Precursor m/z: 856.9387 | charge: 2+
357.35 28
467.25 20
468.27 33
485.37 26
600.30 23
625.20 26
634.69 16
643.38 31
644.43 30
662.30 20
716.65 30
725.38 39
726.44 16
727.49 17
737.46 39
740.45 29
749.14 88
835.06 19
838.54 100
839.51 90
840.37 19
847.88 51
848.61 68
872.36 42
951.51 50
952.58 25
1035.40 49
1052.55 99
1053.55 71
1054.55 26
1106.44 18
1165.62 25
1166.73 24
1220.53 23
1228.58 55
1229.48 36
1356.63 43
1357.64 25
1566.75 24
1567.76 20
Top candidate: TDETTLTITHDQPIK (prob. 0.99)
Theoretical neutral mass: 1711.8628 Da | Error: +0.0 ppm | Backbone bonds with an ion: 11 of 14 | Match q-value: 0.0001
Matched peaks: 357.35 y3, 485.37 y4, 600.30 y5, 737.46 y6, 838.54 y7, 951.51 y8, 1052.55 y9, 1165.62 y10, 749.14 y13++, 1228.58 b11, 1356.63 b12, 727.49 b13++, 1566.75 b14, 468.27 y4-NH3, 643.38 b6-H2O, 467.25 y4-H2O or y8-H2O++, 847.88 precursor-H2O++, 952.58 y8 isotope, 1053.55 y9 isotope, 1229.48 b11 isotope, 1357.64 b12 isotope, 1567.76 b14 isotope

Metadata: Organisms in this study: Bathymodiolus thermophilus and Bathymodiolus azoricus. Sample details: material: gill tissue. Peptides were generated by digestion with trypsin. The fragment scans are low resolution (about ±0.5 m/z).